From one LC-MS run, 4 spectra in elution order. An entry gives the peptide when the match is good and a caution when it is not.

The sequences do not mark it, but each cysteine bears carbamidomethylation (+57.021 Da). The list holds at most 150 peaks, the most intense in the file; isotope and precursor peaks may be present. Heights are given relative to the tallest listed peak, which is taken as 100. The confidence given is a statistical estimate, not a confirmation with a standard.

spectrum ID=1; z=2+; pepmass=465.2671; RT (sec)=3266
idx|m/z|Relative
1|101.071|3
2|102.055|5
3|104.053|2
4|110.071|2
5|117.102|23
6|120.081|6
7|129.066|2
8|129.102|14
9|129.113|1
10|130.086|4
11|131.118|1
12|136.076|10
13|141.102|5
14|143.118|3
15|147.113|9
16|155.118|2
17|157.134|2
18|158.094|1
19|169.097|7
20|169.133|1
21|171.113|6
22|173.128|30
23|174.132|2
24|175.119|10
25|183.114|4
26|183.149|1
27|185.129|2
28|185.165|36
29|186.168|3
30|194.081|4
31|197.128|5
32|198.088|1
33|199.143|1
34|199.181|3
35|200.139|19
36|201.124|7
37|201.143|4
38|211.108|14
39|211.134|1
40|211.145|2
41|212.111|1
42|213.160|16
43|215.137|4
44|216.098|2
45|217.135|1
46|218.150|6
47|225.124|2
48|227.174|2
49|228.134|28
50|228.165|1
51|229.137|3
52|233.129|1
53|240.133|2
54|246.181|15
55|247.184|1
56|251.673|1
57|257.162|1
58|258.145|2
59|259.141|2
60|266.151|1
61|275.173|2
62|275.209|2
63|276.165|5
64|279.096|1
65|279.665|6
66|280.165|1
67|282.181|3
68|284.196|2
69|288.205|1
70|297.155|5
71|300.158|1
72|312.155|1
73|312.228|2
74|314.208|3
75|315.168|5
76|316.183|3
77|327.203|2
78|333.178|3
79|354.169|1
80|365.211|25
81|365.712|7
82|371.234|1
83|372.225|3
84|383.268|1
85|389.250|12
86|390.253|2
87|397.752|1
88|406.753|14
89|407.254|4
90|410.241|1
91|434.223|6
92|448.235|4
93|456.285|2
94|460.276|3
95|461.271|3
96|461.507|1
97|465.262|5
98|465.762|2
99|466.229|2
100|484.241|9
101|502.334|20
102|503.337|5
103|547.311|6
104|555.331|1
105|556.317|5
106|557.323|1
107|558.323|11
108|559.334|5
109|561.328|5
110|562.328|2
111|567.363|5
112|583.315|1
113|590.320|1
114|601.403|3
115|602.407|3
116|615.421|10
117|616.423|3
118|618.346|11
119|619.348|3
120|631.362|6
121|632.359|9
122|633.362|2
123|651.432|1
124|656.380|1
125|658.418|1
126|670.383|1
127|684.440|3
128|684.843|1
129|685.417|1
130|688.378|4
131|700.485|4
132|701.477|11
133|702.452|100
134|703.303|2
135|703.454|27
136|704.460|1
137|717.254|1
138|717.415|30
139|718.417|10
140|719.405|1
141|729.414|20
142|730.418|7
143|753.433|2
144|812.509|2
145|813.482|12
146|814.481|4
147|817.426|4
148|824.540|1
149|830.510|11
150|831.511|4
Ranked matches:
* SLPAISDVK 0.85
Explained intensity: 19%
Residues the ladder does not order: S1-L2, S6-D7
Matched peaks: {"129.102": "y1-H2O", "130.086": "y1-NH3", "147.113": "y1", "173.128": "a2", "174.132": "a2 M+1", "183.114": "b2-H2O", "201.124": "b2", "246.181": "y2", "247.184": "y2 M+1", "365.211": "y7^2", "365.712": "y7^2 M+1", "448.235": "y4", "561.328": "y5", "562.328": "y5 M+1", "632.359": "y6", "633.362": "y6 M+1", "729.414": "y7", "730.418": "y7 M+1"}
Likely co-fragmented peptide: VIVAITDAK [z=2] - b2 213.160, y2 218.150, b3 312.228, y3 333.178, b4 383.268, y4 434.223, y5 547.311, y6 618.346, y7 717.415

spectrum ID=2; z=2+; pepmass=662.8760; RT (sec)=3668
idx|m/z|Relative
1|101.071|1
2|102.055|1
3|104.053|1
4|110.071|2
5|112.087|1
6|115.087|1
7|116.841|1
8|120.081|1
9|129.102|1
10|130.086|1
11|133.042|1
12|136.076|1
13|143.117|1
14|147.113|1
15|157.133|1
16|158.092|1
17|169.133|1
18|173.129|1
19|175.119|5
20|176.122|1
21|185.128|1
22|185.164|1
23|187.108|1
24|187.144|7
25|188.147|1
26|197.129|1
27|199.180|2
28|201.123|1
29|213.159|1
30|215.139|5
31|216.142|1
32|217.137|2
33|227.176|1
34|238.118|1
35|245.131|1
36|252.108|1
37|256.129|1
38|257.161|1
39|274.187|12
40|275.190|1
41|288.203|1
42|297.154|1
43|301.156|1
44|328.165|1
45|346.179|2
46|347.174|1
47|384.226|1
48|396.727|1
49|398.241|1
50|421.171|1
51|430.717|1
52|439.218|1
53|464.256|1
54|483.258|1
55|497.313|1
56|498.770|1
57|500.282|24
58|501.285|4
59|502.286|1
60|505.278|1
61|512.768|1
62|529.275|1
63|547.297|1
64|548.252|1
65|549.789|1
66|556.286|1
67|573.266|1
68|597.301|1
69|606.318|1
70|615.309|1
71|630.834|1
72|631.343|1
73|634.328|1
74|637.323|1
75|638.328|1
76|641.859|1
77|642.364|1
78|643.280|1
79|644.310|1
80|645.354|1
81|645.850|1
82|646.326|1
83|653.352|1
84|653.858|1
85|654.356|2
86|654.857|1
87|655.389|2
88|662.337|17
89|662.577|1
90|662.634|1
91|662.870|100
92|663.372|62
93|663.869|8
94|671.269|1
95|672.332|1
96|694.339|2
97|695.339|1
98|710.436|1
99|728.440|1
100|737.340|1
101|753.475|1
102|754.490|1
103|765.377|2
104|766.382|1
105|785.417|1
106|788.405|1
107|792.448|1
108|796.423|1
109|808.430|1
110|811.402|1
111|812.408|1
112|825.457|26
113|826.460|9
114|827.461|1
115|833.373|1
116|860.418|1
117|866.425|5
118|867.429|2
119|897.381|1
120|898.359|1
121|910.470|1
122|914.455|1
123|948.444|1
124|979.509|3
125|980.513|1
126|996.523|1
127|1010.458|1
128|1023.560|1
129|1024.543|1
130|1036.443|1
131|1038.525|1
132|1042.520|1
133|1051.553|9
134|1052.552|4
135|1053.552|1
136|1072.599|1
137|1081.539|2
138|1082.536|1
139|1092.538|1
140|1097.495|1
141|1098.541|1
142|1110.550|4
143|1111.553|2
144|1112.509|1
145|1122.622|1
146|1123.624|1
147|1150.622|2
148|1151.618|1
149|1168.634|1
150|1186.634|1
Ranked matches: no peptide assigned
A peptide near this m/z would explain some peaks: TIMITAGPTYEK [z=2] - y1 147.113, b2 215.139, b3 346.179, y3 439.218, y5 637.323, y6 694.339, y7 765.377, b8 785.417, y8 866.425, y9 979.509, y10 1110.550

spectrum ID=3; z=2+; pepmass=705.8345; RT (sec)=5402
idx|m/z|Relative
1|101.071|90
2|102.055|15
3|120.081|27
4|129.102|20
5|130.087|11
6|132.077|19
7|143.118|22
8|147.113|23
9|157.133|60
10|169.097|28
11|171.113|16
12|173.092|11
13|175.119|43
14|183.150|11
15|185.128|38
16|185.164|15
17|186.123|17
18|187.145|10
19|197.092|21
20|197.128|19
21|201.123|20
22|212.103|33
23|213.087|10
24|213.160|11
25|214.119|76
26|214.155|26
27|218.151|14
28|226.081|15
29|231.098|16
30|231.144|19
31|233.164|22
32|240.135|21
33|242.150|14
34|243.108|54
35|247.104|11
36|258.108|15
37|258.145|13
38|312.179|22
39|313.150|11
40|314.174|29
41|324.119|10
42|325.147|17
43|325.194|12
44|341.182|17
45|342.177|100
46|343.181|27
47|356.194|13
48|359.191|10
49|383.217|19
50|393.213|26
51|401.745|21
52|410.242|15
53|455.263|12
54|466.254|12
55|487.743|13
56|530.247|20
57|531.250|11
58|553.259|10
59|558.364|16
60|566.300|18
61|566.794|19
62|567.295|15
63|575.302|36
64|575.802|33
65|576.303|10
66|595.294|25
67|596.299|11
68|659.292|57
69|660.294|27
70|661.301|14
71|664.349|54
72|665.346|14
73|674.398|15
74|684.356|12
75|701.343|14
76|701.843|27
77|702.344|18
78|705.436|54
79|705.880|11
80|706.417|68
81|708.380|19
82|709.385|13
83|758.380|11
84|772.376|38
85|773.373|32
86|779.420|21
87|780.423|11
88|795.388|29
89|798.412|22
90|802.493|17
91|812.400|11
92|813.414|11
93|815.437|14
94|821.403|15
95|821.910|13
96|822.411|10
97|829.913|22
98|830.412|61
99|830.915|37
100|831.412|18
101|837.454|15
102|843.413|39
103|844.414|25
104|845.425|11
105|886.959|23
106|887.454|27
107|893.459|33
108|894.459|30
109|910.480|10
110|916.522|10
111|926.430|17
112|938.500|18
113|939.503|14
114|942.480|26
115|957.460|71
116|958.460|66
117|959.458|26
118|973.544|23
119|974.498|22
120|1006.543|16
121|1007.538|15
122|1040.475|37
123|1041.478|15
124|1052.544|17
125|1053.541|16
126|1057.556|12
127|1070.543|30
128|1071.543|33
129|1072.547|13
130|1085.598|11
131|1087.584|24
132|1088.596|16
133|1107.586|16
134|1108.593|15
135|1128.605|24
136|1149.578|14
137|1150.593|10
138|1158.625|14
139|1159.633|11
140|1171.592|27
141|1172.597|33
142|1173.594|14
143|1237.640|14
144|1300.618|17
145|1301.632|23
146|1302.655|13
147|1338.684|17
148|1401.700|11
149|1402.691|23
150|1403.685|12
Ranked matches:
* EAGINMMPCFLK 0.85
Explained intensity: 8%
Organism: Bacteroides intestinalis
Residues the ladder does not order: E1-G3, P8-L11
Matched peaks: {"102.055": "a1", "120.081": "immonium F", "129.102": "y1-H2O", "130.087": "y1-NH3", "147.113": "y1", "173.092": "a2", "258.108": "b3", "664.349": "y5", "795.388": "y6", "926.430": "y7", "1040.475": "y8", "1041.478": "y8 M+1"}
Likely co-fragmented peptide: VNQIGSLTETLNAIEM[Oxidation]AHR [z=3] - y1 175.119, b2 214.119, y2 312.179, b3 342.177, y3 383.217, b4 455.263, y4 530.247, y5 659.292, y6 772.376, y7 843.413, y8 957.460, y9 1070.543, y10 1171.592

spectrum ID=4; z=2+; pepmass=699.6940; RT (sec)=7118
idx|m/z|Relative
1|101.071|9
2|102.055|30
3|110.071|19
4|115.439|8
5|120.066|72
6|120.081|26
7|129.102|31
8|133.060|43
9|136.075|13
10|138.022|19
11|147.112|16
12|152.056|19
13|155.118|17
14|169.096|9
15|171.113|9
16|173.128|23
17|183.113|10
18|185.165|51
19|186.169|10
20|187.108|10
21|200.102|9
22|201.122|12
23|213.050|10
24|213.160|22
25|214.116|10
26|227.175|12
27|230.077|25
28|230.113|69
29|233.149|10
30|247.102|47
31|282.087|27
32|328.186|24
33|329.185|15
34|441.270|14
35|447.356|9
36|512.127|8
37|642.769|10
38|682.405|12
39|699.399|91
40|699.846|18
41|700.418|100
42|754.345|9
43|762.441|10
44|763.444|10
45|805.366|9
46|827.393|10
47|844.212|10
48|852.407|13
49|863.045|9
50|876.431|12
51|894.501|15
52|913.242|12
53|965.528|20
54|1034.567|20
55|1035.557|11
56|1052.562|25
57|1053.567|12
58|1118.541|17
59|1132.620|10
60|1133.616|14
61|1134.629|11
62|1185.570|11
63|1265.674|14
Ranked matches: unknown

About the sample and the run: The study asks how gut Bacteroides and Parabacteroides hosts adapt to persistent phage infection (crAss-like and other phages), allowing phage and host to coexist. Four phage-host pairs were serially co-cultured with phage, or without phage as controls, for 5 days in FAB medium, with 4 biological replicates each. Cell pellets and culture supernatants were collected at mid-log phase on day 5 for proteomics. Digest: trypsin. The fragmentation method was HCD, and the measurements were made on Orbitrap Exploris 480.